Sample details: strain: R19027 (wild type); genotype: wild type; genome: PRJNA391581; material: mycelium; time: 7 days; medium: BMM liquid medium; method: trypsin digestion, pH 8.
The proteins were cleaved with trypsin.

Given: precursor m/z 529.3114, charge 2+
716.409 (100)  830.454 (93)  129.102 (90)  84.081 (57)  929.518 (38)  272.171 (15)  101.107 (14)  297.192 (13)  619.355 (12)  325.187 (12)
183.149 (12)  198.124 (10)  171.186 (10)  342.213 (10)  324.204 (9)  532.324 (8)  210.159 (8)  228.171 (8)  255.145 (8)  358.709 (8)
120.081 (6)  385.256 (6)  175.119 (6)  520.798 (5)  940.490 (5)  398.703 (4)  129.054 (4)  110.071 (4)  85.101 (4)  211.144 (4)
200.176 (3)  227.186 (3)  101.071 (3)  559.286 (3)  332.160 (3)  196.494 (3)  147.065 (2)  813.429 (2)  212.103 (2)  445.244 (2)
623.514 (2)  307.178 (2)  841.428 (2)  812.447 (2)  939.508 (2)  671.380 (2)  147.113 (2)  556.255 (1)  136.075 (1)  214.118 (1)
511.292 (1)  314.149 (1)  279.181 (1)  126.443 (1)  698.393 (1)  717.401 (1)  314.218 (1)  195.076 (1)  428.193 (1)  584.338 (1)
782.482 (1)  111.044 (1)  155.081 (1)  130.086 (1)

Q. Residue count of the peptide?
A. 9 residues.

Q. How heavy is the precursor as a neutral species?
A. The expression (m/z − 1.00728) × 2 evaluates to 1056.608 Da.

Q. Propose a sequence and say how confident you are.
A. KVNPSFIPR
Assignment confidence: near certain

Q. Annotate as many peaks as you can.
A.
ion	m/z
immonium K-NH3	84.081
a1+	101.107
immonium F	120.081
y1+	175.119
a2+	200.176
b2-H2O+	210.159
b2-NH3+	211.144
int NP	212.103
int VN	214.118
b2+	228.171
y2-NH3+	255.145
y2+	272.171
int PSF-H2O	314.149
a3+	314.218
b3-H2O+	324.204
b3-NH3+	325.187
int PSF	332.160
b3+	342.213
y6++	358.709
y3+	385.256
int PSFI	445.244
precursor-NH3++	520.798
y4+	532.324
y5+	619.355
y6-H2O+	698.393
y6+	716.409
y7-H2O+	812.447
y7-NH3+	813.429
y7+	830.454
y8+	929.518

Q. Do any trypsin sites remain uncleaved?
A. Missed sites: 1, after K1.

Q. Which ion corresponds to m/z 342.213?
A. Assignment for m/z 342.213: b3+, i.e. the first 3 residues (KVN), charge 1+.

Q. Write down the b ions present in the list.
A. b2 and b3.